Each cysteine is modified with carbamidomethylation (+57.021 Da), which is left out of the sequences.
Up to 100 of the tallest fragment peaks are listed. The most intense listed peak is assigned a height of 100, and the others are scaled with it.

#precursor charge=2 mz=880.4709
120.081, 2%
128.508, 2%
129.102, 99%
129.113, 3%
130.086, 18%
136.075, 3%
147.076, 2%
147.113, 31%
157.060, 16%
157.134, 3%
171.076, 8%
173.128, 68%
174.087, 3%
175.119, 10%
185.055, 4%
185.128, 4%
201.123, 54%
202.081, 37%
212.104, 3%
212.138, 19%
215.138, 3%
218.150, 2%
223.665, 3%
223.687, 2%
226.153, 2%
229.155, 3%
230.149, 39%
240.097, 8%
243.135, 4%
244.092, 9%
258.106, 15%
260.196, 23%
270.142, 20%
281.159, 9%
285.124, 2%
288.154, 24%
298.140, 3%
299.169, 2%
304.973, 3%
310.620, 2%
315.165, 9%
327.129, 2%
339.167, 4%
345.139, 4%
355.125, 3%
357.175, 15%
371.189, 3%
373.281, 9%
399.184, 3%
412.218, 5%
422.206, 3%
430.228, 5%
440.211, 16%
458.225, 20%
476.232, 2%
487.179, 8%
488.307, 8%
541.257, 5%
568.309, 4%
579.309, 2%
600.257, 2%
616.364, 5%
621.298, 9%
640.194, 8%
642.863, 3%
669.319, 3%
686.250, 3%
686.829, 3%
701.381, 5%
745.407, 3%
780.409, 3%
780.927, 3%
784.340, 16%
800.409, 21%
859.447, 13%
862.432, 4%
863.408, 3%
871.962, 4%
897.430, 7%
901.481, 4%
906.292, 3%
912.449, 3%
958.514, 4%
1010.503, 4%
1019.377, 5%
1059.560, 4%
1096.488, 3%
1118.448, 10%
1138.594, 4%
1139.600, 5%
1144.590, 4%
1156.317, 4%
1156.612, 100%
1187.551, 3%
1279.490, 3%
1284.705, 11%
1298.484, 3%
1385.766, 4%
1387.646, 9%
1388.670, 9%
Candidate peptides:
- SLSSTKPTVNEQDLLK (prob. 99%)
Modifications: none; Precursor mass error: -5.2 ppm; Backbone bonds with an ion: 14 of 15; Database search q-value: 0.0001; Organism: Mus musculus
Fragment matches: 129.10 -> y1-H2O+; 130.09 -> y1-NH3+; 147.11 -> y1+; 173.13 -> a2+; 201.12 -> b2+; 212.14 -> internal TK-H2O; 226.15 -> internal KP; 230.15 -> internal TK; 240.10 -> internal EQ-H2O; 244.09 -> internal NE; 258.11 -> internal EQ; 260.20 -> y2+; 270.14 -> b3-H2O+; 288.15 -> b3+; 315.17 -> internal TVN; 357.18 -> b4-H2O+; 373.28 -> y3+; 412.22 -> internal PTVN; 458.23 -> b5-H2O+; 476.23 -> b5+; 487.18 -> internal NEQD; 488.31 -> y4+; 541.26 -> internal PTVNE; 616.36 -> y5+; 642.86 -> y11++; 669.32 -> internal PTVNEQ; 701.38 -> b7+; 745.41 -> y6+; 780.41 -> y14++; 859.45 -> y7+; 871.96 -> prec-NH3++; 901.48 -> b9+; 958.51 -> y8+; 1059.56 -> y9+; 1138.59 -> y10-H2O+; 1139.60 -> y10-NH3+; 1144.59 -> b11+; 1156.61 -> y10+; 1284.71 -> y11+; 1385.77 -> y12+; 1387.65 -> b13+

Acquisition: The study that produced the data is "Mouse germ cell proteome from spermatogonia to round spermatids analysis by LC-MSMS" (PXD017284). The sample was taken from Mus musculus. Proteomic profiling of mouse male germ cells isolated at nine sub-stages of spermatogenesis, from spermatogonia through meiosis to round spermatids. Each sample's peptides were split into five high-pH fractions and each fraction was analysed three times. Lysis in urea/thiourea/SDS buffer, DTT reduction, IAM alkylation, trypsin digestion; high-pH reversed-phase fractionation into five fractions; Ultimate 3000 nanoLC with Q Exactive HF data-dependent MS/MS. The digest was prepared with trypsin. The spectra come from Q Exactive HF, and fragmentation was by HCD.